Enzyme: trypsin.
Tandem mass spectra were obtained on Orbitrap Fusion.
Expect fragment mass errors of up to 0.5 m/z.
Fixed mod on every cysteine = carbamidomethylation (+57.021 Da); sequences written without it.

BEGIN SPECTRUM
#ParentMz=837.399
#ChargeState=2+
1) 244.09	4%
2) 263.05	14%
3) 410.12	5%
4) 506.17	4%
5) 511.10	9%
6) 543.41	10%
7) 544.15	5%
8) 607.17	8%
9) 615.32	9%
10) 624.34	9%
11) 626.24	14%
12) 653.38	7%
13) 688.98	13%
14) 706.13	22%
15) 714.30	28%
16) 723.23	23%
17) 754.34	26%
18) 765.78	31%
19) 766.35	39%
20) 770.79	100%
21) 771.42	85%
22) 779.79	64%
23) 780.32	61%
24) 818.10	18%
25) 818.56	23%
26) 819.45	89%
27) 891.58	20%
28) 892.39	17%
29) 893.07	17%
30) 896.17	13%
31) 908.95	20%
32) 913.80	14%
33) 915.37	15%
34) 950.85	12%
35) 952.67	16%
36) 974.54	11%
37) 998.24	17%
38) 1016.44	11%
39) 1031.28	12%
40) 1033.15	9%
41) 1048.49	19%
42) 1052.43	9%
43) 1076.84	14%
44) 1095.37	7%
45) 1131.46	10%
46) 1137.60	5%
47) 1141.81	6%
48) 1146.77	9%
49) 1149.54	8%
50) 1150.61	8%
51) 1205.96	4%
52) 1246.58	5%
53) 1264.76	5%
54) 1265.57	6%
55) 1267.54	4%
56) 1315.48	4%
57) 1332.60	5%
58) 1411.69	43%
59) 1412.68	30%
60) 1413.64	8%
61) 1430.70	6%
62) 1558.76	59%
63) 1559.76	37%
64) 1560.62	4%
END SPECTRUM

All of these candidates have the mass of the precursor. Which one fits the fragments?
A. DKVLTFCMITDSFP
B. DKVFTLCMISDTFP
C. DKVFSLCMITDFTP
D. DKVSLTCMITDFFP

The answer is D, DKVSLTCMITDFFP.

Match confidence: 85%
Other possibilities: KDVSLTCMITDFFP (10%)
Ions assigned, taking the likeliest candidate: b2 at 244.09; y2 at 263.05; y3 at 410.12; b5 at 543.41; y5 at 626.24; y13^2+ or b13^2+ at 779.79; b9 at 1048.49; y9 at 1131.46; b10 at 1149.54; b11-H2O at 1246.58; b11 at 1264.76; b12 at 1411.69; b12 iso1 at 1412.68; y12 at 1430.70; y13 at 1558.76; y13 iso1 at 1559.76